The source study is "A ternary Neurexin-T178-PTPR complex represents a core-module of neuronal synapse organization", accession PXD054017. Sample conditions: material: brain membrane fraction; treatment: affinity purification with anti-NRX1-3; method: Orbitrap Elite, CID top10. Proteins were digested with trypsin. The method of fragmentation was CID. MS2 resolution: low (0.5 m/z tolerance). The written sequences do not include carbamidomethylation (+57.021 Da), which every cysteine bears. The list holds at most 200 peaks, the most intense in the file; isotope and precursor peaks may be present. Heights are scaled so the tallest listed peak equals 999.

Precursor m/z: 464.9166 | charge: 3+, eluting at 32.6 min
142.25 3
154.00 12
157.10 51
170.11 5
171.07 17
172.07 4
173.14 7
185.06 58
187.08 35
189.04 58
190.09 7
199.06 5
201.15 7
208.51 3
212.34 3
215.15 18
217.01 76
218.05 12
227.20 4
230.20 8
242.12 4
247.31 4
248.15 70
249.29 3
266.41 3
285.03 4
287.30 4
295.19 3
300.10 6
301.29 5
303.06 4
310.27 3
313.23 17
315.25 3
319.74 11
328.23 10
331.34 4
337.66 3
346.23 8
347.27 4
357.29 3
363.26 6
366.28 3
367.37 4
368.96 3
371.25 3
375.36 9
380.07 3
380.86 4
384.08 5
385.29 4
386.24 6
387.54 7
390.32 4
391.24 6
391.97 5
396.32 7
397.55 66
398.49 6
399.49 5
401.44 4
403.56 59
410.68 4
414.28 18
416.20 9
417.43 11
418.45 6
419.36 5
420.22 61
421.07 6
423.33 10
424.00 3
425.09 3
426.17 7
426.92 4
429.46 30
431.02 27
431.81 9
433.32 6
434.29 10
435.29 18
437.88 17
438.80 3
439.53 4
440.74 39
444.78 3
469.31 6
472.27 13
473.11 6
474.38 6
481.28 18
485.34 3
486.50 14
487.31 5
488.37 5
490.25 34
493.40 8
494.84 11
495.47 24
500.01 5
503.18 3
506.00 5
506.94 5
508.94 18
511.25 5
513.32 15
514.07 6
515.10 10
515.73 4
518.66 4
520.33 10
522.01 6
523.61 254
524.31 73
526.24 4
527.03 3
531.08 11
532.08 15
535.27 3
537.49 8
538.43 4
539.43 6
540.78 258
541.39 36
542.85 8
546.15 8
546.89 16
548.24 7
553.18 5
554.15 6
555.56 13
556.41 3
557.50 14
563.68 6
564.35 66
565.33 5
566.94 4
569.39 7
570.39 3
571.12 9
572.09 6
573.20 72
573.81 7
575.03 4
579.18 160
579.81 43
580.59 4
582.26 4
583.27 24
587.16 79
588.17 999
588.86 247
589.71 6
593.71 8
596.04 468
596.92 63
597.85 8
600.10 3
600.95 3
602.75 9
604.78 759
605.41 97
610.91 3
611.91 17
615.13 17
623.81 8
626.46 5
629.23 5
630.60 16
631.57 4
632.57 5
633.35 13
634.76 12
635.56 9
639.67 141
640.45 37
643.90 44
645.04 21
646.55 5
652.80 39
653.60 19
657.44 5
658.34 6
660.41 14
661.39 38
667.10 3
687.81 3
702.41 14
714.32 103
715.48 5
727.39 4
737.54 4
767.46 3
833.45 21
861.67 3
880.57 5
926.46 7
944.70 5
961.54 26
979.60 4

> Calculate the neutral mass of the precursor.
1391.728 Da, found by subtracting 1.00728 from the m/z and multiplying the difference by 3.

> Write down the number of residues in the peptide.
Residue count: 12.

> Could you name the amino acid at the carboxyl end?
It is lysine (K).

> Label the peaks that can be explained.
248.15  y(2)
440.74  y(7)++
490.25  y(8)++
540.78  y(9)++
604.78  y(10)++
661.39  y(11)++
185.06  b(2)
961.54  y(8)-H2O
596.04  y(10)-H2O++

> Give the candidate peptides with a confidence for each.
ALQTVIEM[Oxidation]KDTK
Confidence: 0.99

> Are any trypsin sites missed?
1 missed: after K9.

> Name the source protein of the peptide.
ERC protein 2 (Erc2, Q6PH08, Mus musculus), residues 375 to 386; the same sequence is also encoded elsewhere (other genes: 2).